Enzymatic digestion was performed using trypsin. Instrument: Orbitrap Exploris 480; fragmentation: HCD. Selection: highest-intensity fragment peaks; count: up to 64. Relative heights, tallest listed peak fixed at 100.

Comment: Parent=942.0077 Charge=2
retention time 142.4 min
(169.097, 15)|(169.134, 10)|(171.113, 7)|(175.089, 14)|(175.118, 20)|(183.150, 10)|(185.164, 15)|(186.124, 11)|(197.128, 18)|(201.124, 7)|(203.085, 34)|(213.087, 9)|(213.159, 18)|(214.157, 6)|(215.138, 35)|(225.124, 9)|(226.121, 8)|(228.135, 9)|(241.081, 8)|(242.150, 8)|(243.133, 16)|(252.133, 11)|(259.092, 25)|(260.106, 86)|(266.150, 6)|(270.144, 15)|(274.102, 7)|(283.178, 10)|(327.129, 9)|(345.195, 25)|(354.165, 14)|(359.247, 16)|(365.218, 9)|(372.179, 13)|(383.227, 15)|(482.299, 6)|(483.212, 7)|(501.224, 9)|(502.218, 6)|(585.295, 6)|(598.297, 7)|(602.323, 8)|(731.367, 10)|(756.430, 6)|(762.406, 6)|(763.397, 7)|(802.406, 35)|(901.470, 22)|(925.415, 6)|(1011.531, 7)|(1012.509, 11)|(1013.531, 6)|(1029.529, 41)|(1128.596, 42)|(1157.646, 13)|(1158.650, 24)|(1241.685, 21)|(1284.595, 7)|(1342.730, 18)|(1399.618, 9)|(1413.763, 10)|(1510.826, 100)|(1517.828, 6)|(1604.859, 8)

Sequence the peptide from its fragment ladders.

The uncharged mass of the precursor at m/z 942.0077 (2+) is 1882.001 Da.

y series | from C-terminus | start H2O + H+ (19.018):
y1 175.118: +156.100 = R
y(n) 602.323: +427.205 = a gap that this step does not resolve
y(n) 731.367: +129.044 = E
y(n) 802.406: +71.039 = A
y(n) 901.470: +99.064 = V
y(n) 1029.529: +128.059 = Q
y(n) 1128.596: +99.067 = V
y(n) 1241.685: +113.089 = L/I
y(n) 1342.730: +101.045 = T
y(n) 1413.763: +71.033 = A
y(n) 1510.826: +97.063 = P
Last y -> MH+ (whole peptide): 372.18 = a gap that this step does not resolve

b series from the N-terminal end, starting value H+ (1.007):
b2 203.085: +202.078 = possibly A + M, or D + S, or T + T
b3 260.106: +57.021 = G

From b 260.106, y 1510.826 and the neutral mass: 113.08 = L/I

From these steps alone: <202.078>GLPATLVQVAE<427.205>R. L stands for leucine or isoleucine, which have the same mass.

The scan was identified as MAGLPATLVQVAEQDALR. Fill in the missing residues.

MA accounts for the 202.078 gap (calc. 202.078).
QDAL accounts for the 427.205 gap (calc. 427.207).
The whole peptide comes to 1881.998 Da, against 1882.001 measured.

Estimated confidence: firm
Fragment matches: 175.118: y(1); 602.323: y(5); 731.367: y(6); 802.406: y(7); 901.470: y(8); 1029.529: y(9); 1128.596: y(10); 1241.685: y(11); 1342.730: y(12); 1413.763: y(13); 1510.826: y(14); 203.085: b(2); 260.106: b(3); 585.295: y(5)-NH3; 1011.531: y(9)-H2O; 1012.509: y(9)-NH3; 175.089: a(2); 169.097: int(PA); 171.113: int(GL); 185.164: int(LV-CO); 197.128: int(TL-H2O); 213.159: int(LV); 215.138: int(TL); 228.135: int(VQ); 242.150: int(AGL); 252.133: int(PAT-H2O); 270.144: int(PAT); 383.227: int(LPAT); 482.299: int(PATLV)